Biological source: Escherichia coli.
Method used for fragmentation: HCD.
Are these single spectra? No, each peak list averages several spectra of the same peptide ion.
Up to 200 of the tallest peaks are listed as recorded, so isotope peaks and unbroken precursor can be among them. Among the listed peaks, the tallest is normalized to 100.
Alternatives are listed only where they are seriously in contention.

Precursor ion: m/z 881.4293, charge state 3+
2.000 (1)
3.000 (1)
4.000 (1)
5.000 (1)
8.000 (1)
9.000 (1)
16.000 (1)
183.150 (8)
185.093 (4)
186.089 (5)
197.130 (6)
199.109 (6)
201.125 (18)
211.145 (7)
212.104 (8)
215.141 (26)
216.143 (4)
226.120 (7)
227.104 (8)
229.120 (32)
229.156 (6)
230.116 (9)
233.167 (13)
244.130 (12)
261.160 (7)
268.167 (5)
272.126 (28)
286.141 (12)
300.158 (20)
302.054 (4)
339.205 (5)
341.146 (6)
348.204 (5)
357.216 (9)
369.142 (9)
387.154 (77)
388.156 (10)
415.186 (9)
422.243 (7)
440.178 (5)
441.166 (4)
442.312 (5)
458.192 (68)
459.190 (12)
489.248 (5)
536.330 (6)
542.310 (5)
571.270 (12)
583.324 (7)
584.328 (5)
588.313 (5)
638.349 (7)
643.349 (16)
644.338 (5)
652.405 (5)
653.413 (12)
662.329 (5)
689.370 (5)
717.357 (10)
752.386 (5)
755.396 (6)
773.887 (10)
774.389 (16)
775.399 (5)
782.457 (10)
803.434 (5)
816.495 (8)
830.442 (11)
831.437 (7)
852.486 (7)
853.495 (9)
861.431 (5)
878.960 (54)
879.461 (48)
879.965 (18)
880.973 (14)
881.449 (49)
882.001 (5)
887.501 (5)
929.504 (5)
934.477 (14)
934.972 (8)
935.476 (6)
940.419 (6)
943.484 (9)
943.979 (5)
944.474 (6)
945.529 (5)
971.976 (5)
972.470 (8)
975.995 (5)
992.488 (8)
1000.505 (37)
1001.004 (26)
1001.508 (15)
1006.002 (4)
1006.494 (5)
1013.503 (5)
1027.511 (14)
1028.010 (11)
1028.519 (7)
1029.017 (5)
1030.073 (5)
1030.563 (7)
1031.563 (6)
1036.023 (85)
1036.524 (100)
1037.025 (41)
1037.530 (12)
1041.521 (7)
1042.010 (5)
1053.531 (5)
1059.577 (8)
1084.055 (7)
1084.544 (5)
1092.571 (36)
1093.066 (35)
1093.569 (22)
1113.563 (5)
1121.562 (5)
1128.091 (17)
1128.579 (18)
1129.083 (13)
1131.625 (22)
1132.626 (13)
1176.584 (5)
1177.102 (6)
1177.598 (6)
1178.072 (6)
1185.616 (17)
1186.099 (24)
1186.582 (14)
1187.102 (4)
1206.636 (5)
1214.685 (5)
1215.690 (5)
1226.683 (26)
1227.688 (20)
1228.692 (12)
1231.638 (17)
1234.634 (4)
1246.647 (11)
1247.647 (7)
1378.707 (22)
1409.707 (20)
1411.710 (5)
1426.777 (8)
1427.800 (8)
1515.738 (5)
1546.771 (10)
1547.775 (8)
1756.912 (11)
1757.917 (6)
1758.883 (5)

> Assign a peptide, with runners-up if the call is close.
DLD[Carboxy]AIANEPLHYDWEALRESIK
Probability correct: 99%

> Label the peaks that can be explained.
y7 = 816.495, y8 = 945.529, y9 = 1131.625, y10 = 1246.647, y11 = 1409.707, y12 = 1546.771, y12++ = 773.887, y13++ = 830.442, y14 = 1756.912, y14++ = 878.960, y15++ = 943.484, y16++ = 1000.505, y17++ = 1036.023, y18++ = 1092.571, y19++ = 1128.091, y19+++ = 752.386, b2 = 229.120, y15-H2O++ = 934.477, y17-NH3++ = 1027.511, y18-NH3++ = 1084.055, b4-H2O = 441.166, b16-H2O++ = 940.419, a2 = 201.125, internal NEP = 341.146, internal PLH = 348.204, internal D[Carboxy]AIA = 415.186, y12++ isotope = 774.389, y14++ isotope = 879.461, y14++ 2nd isotope = 879.965, y15-H2O++ isotope = 934.972, y15-H2O++ 2nd isotope = 935.476, y15++ isotope = 943.979, y15++ 2nd isotope = 944.474, y16++ isotope = 1001.004, y16++ 2nd isotope = 1001.508, y17-NH3++ isotope = 1028.010, y17-NH3++ 2nd isotope = 1028.519, y17-NH3++ 3rd isotope = 1029.017, y17++ isotope = 1036.524, y17++ 2nd isotope = 1037.025, y17++ 3rd isotope = 1037.530, y18-NH3++ isotope = 1084.544, y18++ isotope = 1093.066, y18++ 2nd isotope = 1093.569, y19++ isotope = 1128.579, y19++ 2nd isotope = 1129.083, y9 isotope = 1132.626, y10 isotope = 1247.647, y12 isotope = 1547.775, y14 isotope = 1757.917